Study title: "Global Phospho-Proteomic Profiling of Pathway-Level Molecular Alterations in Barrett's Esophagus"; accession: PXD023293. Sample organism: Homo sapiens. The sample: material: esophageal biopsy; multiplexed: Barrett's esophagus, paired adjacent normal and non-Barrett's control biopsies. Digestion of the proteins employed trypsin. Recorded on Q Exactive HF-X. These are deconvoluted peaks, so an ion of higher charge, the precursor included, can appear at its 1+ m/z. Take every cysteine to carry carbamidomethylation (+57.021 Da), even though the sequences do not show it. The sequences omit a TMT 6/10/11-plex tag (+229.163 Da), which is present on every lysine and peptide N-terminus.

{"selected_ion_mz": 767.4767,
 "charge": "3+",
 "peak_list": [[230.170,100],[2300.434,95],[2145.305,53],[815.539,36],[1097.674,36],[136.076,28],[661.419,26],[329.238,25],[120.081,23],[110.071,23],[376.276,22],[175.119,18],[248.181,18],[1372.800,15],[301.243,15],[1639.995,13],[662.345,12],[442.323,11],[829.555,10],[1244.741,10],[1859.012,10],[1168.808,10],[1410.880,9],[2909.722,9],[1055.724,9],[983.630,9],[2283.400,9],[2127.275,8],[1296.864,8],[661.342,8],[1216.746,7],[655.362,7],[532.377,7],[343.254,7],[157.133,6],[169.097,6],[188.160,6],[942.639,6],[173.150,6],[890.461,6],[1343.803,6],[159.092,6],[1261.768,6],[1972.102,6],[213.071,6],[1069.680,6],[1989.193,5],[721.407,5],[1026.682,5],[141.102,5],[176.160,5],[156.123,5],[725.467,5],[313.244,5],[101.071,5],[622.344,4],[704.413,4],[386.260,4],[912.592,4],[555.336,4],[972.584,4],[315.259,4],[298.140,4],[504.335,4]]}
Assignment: LKEILLQVEDERK (fairly high, 90%)
Chemical formula: C95[13C]12H185N22[15N]3O29; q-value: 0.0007; Source protein: Myosin-11 (MYH11, P35749); Species: Homo sapiens; Order not fixed by the main ion series: K2-E3, V8-D10
Identified fragments:
* 230.17 = whole tag
* 661.42 = y3
* 376.28 = y1
* 1640.00 = b10
* 829.56 = b3
* 1168.81 = b6
* 1055.72 = b5
* 1296.86 = b7
* 532.38 = y2
* 343.25 = b1
* 942.64 = b4
* 101.07 = Imm-Q
* 315.26 = a1